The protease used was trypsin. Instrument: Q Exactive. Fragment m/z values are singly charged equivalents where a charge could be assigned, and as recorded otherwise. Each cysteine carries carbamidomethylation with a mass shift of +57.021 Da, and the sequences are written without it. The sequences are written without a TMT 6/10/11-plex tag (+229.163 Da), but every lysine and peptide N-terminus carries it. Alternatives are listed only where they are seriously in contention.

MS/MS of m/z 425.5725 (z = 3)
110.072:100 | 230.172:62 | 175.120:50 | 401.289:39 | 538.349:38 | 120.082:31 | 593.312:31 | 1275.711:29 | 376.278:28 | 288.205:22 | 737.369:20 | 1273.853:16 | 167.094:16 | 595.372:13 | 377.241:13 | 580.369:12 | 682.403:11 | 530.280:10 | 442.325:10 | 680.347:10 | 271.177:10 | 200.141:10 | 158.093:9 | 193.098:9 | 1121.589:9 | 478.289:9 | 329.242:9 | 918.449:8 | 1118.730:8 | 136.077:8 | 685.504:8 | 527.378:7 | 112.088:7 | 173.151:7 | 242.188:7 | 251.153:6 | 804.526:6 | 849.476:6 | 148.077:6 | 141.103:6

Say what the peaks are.
175.12 = y1, 288.21 = y2, 401.29 = y3, 538.35 = y4, 595.37 = y5, 682.40 = y6, 377.24 = b1, 478.29 = b2, 593.31 = b3, 680.35 = b4, 737.37 = b5, 158.09 = y1-NH3, 271.18 = y2-NH3, 251.15 = HL internal, 110.07 = Imm-H, 112.09 = Imm-R-NH3, 120.08 = Imm-F, 230.17 = cleaved tag

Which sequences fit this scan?
FTDSGHLLR, confident, 99%

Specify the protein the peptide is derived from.
CpaF family protein (cpaF2, Q0K4T6), residues 127 to 135.

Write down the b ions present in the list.
b1, b2, b3, b4 and b5.